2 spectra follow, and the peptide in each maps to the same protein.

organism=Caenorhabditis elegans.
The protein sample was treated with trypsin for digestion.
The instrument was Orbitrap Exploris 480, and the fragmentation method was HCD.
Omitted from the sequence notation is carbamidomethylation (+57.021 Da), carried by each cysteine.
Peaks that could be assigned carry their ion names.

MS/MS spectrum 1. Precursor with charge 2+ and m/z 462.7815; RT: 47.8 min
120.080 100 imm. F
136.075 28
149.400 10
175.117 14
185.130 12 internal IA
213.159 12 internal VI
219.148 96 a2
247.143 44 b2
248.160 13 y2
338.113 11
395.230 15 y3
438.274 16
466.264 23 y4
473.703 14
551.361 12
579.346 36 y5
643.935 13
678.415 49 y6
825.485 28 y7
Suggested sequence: VFVIAFTK
Confidence in the match: 99%
Next best: none close

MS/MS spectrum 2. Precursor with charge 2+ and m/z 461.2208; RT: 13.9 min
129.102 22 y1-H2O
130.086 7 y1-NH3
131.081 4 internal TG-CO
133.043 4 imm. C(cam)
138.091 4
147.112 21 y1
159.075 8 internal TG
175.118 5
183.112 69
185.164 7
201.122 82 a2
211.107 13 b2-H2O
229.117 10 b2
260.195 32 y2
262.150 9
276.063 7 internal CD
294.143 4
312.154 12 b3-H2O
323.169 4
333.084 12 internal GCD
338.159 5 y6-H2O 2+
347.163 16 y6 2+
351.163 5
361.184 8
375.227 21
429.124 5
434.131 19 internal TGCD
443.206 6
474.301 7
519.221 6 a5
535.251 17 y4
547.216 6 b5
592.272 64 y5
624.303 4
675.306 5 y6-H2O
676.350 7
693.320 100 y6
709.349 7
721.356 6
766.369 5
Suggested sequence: EVTGCDLK
Confidence in the match: 99%
Next best: none close

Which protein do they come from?
Small ribosomal subunit protein eS1 (rps-3A, P48154).

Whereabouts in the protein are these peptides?
VFVIAFTK (135-142), EVTGCDLK (173-180).

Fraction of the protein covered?
6% (16 of 257 residues).